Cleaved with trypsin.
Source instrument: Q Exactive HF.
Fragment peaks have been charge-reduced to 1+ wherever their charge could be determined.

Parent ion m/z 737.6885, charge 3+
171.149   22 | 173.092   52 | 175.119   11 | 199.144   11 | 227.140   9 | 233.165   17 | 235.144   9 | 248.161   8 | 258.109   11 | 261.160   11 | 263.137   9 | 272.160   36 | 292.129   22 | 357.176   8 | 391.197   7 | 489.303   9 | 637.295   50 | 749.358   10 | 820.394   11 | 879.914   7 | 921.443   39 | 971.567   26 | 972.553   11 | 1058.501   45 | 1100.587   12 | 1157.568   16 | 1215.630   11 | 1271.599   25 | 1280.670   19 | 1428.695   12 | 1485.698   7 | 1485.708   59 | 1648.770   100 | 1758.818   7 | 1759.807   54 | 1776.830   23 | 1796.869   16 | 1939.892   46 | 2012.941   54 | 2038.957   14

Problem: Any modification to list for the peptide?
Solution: None.

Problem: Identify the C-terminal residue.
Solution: Arginine (R).

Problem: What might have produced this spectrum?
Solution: TAVYQYGGVDVHGQVPSYDR (high, 99%)

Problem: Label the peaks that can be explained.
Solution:
  175.119 y1+
  637.295 y5+
  921.443 y8+
  1058.501 y9+
  1157.568 y10+
  1428.695 y13+
  1485.708 y14+
  1648.770 y15+
  1776.830 y16+
  1939.892 y17+
  2038.957 y18+
  173.092 b2+
  272.160 b3+
  1759.807 y16-NH3+
  235.144 VY-CO internal
  263.137 VY internal
  292.129 YQ internal
  391.197 VYQ internal

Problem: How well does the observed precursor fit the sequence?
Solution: +2.0 ppm, based on a calculated m/z of 737.6870.

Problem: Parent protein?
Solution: YTH domain-containing protein ECT2 (ECT2, Q9LJE5), residues 36 to 55.